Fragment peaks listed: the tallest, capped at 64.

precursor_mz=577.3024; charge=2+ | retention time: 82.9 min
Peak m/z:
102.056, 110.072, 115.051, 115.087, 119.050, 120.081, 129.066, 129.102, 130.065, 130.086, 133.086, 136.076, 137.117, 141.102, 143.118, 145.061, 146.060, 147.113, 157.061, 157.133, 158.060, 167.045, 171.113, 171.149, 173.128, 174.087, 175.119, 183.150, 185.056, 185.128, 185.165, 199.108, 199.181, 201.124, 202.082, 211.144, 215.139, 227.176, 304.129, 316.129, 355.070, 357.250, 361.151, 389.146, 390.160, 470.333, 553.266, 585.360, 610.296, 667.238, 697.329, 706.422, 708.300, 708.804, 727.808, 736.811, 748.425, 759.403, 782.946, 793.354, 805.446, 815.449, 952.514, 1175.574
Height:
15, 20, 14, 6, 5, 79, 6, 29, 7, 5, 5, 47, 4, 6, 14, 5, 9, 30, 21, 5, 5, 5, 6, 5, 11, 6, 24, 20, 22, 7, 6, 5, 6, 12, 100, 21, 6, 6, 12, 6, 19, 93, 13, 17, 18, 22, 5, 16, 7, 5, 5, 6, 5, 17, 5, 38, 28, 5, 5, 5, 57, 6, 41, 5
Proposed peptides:
  SNFGYN(+0.98)IPLK, probability 99%
PTMs: deamidation on N6
Molecular formula: C54H80N12O16
Monoisotopic mass: 1152.5815 Da
Mass error: +7.6 ppm
Backbone bonds with an ion: 7 of 9
Measured neutral mass: 1152.590 Da
Residues the ladder does not order: S1-N2, P8-L9
Fragment annotation: 147.113 y1, 357.250 y3, 470.333 y4, 585.360 y5, 748.425 y6, 805.446 y7, 952.514 y8, 202.082 b2, 129.102 y1-H2O, 130.086 y1-NH3, 185.056 b2-NH3, 389.146 b4-NH3, 667.238 b6-NH3, 174.087 a2, 183.150 internal IP-CO, 211.144 internal IP, 120.081 imm(F), 136.076 imm(Y)

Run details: The sample under study is from Homo sapiens. The protease used was trypsin. Precursors were fragmented using HCD.